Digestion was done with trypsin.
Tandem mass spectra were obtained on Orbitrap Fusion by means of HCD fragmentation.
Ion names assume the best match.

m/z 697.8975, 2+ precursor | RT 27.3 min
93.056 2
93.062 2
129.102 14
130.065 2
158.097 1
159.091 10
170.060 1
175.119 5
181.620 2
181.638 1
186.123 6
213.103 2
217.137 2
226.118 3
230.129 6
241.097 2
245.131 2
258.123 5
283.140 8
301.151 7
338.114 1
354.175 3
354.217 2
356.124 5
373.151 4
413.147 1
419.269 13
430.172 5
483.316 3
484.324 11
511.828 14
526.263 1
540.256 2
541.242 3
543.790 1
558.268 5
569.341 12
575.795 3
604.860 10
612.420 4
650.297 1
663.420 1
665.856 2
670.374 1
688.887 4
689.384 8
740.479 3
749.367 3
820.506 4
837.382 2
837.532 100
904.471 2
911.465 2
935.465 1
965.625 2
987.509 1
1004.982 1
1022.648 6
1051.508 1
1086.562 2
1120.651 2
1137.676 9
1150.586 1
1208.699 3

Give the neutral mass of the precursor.
In daltons, 1393.780, from (m/z − 1.00728) × 2.

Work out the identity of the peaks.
{"immonium W": 159.091, "y1+": 175.119, "internal GK": 186.123, "internal PQ": 226.118, "a2+": 230.129, "b2+": 258.123, "internal DGK": 301.151, "b3+": 373.151, "y7++": 419.269, "b4+": 430.172, "y8++": 483.316, "y4+": 484.324, "y9++": 511.828, "b5-H2O+": 540.256, "b5-NH3+": 541.242, "b5+": 558.268, "y10++": 569.341, "y11++": 604.860, "y5+": 612.420, "internal PQKPVL": 663.420, "p-H2O++": 688.887, "p-NH3++": 689.384, "y6+": 740.479, "y7-NH3+": 820.506, "y7+": 837.532, "b8+": 911.465, "y8+": 965.625, "y9+": 1022.648, "y10-NH3+": 1120.651, "y10+": 1137.676}

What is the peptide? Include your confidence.
WADGKPQKPVLR (0.99)

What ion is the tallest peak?
Ion y7+ is the peak at m/z 837.532: the last 7 residues (PQKPVLR), charge 1+.

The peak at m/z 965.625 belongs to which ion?
The signal at m/z 965.625 is annotated y8+: the last 8 residues (KPQKPVLR), charge 1+.

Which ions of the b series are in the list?
b2, b3, b4, b5 and b8.

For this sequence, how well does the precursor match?
Calculated m/z 697.8988 implies an error of -1.8 ppm.